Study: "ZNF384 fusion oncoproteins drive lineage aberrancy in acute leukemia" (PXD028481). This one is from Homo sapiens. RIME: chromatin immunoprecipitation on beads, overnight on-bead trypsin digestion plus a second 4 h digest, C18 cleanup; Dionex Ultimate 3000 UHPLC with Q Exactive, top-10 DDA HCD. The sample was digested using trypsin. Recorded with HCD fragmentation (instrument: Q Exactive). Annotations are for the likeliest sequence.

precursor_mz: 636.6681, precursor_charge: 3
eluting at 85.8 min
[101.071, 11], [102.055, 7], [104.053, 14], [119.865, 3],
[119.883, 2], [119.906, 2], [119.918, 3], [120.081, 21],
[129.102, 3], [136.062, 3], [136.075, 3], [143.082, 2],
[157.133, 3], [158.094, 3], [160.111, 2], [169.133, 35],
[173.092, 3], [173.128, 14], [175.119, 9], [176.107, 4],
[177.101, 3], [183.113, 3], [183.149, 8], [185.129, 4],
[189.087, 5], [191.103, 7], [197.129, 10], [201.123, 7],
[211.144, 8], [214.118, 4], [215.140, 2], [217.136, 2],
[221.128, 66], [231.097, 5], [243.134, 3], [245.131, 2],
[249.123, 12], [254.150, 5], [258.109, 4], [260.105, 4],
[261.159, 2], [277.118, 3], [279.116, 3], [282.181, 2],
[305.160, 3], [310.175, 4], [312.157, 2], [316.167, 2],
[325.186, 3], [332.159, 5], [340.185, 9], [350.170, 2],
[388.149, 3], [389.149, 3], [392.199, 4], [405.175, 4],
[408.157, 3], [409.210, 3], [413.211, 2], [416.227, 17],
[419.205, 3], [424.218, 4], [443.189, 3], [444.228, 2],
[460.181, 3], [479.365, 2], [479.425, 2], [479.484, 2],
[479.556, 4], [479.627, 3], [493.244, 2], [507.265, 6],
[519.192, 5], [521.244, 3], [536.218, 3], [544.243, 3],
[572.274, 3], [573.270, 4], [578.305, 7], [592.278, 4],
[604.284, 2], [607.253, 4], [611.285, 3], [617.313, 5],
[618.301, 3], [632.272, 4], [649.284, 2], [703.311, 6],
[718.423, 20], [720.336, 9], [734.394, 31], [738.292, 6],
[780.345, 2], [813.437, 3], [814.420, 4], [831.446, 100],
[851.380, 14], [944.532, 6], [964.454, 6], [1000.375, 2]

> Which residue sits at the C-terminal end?
It is arginine (R).

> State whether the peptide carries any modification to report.
No.

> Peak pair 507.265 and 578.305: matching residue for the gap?
Difference 71.040, in line with alanine (A) (residue mass 71.037).

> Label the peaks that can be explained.
175.119 is y1 +R; 507.265 is y4 +ANF; 578.305 is y5 +A; 734.394 is y7 +VG; 831.446 is y8 +P; 416.227 is y8^2; 944.532 is y9 +L; 185.129 is b2 +LA; 316.167 is b3 +M; 444.228 is b4 +Q; 573.270 is b5 +E; 720.336 is b6 +F; 851.380 is b7 +M; 158.094 is y1-NH3; 305.160 is y2-NH3; 419.205 is y3-NH3; 618.301 is y6-NH3; 814.420 is y8-NH3; 703.311 is b6-NH3; 157.133 is a2; 143.082 is AA internal; 169.133 is PV-CO internal; 183.149 is LP-CO internal; 197.129 is PV internal; 211.144 is LP internal; 217.136 is MI-CO internal; 245.131 is MI internal; 249.123 is EF-CO internal; 254.150 is PVG internal; 258.109 is QE internal; 260.105 is MQ internal; 277.118 is EF internal; 279.116 is FM internal; 325.186 is PVGA internal; 389.149 is MQE internal; 392.199 is FMI internal; 405.175 is QEF internal; 408.157 is EFM internal; 521.244 is EFMI internal; 536.218 is MQEF internal; 101.071 is imm. Q; 102.055 is imm. E; 104.053 is imm. M; 120.081 is imm. F

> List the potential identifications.
LAMQEFMILPVGAANFR (firm, 99%)

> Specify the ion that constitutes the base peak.
The peak at m/z 831.446 is y8: the last 8 residues (PVGAANFR), charge 1+.

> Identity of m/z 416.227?
The annotation at m/z 416.227 is y8^2, which stands for the last 8 residues (PVGAANFR), charge 2+.